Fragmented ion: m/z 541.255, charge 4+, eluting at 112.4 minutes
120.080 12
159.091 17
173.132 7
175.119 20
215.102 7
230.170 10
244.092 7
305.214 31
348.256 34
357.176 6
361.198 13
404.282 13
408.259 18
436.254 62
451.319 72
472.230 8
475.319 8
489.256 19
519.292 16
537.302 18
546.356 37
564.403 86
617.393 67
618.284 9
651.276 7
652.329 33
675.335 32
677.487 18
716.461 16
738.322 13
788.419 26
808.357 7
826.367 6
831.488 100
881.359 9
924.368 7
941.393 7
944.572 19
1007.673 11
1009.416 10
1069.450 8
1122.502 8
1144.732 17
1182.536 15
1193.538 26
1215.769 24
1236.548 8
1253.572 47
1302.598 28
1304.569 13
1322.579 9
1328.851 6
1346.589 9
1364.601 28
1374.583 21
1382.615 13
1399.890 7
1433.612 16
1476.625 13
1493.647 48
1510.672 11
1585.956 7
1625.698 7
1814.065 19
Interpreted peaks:
y1 175.119
y2 361.198
y3 489.256
y4 675.335
y5 788.419
y6 941.393
y7 1069.450
y8 1182.536
y9 1253.572
y10 1382.615
y11 1510.672
y12 1625.698
b1 436.254
b2 537.302
b3 652.329
b9 1374.583
y3-NH3 472.230
y6-NH3 924.368
y9-NH3 1236.548
y9-H2O 2+ 618.284
y10-H2O 1364.601
y11-NH3 1493.647
b2-H2O 519.292
a1 408.259
a9 1346.589
W immonium 159.091
cleaved tag 305.214
Shortlist: {"(tmtpro)-MTDQEAIQDLWQWR + a calcium ion in place of two protons (+37.947 Da) (site open)": "90%"}
Species: Mus musculus; Observed mass: 2160.991 Da

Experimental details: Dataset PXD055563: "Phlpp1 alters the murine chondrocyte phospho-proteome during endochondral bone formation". The sample was obtained from Mus musculus. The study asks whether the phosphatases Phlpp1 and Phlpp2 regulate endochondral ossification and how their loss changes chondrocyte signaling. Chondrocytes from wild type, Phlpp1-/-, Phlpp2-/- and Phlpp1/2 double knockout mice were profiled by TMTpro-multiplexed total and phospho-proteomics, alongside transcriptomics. Experimental condition: material: chondrocytes; extract: total protein (unenriched); fraction: 03. The sample was digested using trypsin. Instrument used: Orbitrap Fusion Lumos.